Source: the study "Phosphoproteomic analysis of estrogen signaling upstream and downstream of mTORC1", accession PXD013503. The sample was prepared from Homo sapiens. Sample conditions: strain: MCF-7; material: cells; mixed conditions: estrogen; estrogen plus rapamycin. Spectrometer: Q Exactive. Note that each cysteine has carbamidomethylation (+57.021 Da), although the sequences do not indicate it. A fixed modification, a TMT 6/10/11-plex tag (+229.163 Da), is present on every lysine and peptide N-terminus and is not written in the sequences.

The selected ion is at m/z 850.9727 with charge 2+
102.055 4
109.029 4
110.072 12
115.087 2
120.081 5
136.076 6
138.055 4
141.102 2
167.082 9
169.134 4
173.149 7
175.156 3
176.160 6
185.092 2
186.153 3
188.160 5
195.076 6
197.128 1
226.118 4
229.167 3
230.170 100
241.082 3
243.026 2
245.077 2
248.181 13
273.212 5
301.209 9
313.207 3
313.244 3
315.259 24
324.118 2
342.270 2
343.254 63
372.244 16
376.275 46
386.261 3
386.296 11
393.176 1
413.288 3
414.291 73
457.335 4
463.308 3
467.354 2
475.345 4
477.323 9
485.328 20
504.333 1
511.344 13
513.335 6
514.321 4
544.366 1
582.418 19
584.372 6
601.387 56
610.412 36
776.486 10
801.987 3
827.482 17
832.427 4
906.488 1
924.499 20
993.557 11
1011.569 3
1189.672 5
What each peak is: y1 +K = 376.275; y2 +Q = 504.333; y3 +P = 601.387; y5 +PE = 827.482; b1 +L = 343.254; b2 +A = 414.291; b3 +P = 511.344; b4 +V = 610.412; y7-H3PO4 = 993.557; y9-H3PO4 = 1189.672; b6-H3PO4 = 776.486; a1 = 315.259; a2 = 386.296; a4 = 582.418; prec-H3PO4++ = 801.987; internal PV-CO = 169.134; internal PV = 197.128; internal PQ = 226.118; Imm-E = 102.055; intact tag = 230.170
Leading candidate: LAPVPS(ph)PEPQK (0.99)
PTMs: phosphorylation on S6 | Theoretical neutral mass: 1699.9316 Da | Mass error: -0.4 ppm | Bond coverage: 8 of 10 | Source protein: Chromosome alignment-maintaining phosphoprotein 1 (CHAMP1, Q96JM3) | Precursor neutral mass: 1699.931 Da